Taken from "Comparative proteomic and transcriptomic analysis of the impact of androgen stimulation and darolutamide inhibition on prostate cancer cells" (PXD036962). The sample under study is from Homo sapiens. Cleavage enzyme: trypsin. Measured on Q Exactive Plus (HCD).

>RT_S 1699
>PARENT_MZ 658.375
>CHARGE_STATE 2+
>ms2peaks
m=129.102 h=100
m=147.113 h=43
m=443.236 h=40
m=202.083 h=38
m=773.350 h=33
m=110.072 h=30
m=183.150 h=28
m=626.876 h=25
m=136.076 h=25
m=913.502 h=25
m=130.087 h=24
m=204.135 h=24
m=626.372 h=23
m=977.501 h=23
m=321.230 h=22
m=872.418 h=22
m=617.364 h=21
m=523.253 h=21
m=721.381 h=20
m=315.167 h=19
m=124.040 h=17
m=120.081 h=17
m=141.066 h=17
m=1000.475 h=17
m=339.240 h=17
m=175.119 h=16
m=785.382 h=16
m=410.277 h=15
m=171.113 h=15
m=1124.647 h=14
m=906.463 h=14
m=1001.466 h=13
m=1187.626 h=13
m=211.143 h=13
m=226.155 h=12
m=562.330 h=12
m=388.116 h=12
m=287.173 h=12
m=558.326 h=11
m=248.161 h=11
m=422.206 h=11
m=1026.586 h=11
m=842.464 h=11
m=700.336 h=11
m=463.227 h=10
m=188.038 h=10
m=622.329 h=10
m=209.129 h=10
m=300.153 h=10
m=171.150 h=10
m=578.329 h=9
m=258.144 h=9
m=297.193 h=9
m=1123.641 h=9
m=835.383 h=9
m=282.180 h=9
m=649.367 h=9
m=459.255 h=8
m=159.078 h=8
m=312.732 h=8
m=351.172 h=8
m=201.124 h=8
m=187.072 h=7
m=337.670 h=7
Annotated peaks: y1 +K 147.113; y2 +G 204.135; y3 +M(ox) 351.172; y4 +A 422.206; y5 +T 523.253; y6 +V 622.329; y7 +V 721.381; y9 +GQ 906.463; y10 +A 977.501; y12 +PI 1187.626; b2 +KP 226.155; b3 +I 339.240; b4 +A 410.277; y1-H2O 129.102; y1-NH3 130.087; y3-CH4SO 287.173; y5-CH4SO 459.255; y6-CH4SO 558.326; y12-CH4SO 1123.641; b2-NH3 209.129; b3-H2O 321.230; b6-NH3 578.329; p-CH4SO²⁺ 626.372; p-H2O²⁺ 649.367; internal PIA 282.180; p-CH4SO²⁺+i 626.876
Peptide: KPIAGQVVTAM(ox)GK
ID confidence: very high
Molecular formula: C57H102N16O17S
Intensity explained: 45%
Backbone bonds with an ion: 11 of 12
Measured neutral mass: 1314.735 Da